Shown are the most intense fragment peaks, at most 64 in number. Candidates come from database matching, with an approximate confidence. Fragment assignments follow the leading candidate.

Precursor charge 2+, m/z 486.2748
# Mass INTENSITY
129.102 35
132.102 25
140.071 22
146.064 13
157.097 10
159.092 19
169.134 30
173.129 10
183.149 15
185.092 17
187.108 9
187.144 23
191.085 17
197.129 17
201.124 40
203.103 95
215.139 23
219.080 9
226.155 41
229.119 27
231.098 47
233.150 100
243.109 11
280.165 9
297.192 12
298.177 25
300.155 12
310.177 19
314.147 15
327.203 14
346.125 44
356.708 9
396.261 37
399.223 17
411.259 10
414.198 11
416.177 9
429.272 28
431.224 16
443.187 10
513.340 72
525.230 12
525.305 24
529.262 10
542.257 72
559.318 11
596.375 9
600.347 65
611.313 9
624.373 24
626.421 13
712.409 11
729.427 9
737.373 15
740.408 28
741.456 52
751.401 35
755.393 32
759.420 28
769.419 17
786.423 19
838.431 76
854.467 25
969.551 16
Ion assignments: 203.103 = a2, 231.098 = b2, 297.192 = internal-PKA, 346.125 = b3, 396.261 = internal-PKAV, 513.340 = y5, 626.421 = y6, 741.456 = y7, 755.393 = b7, 854.467 = b8
Peptide candidates:
#1 TEDLPKAVV (0.99)
Modified residues: none
Calculated mass: 970.5335 Da
Matched intensity: 26%
Cleavages seen: 5 of 8
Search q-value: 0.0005
Another precursor seems to contribute: VEANQPVTI, 2+, precursor 485.76. Ions: 132.102 = y1, 229.119 = b2, 233.150 = y2, 300.155 = b3, 414.198 = b4, 429.272 = y4, 542.257 = b5

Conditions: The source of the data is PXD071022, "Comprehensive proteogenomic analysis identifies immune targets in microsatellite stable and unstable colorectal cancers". Sample: Homo sapiens. Sample details: material: primary tumor tissue (large intestine); clinical group: mucinous adenocarcinoma; extract: HLA class I peptides (W6/32 immunoprecipitation). Proteolytic digestion was not part of the sample preparation. These spectra were measured on Orbitrap Ascend.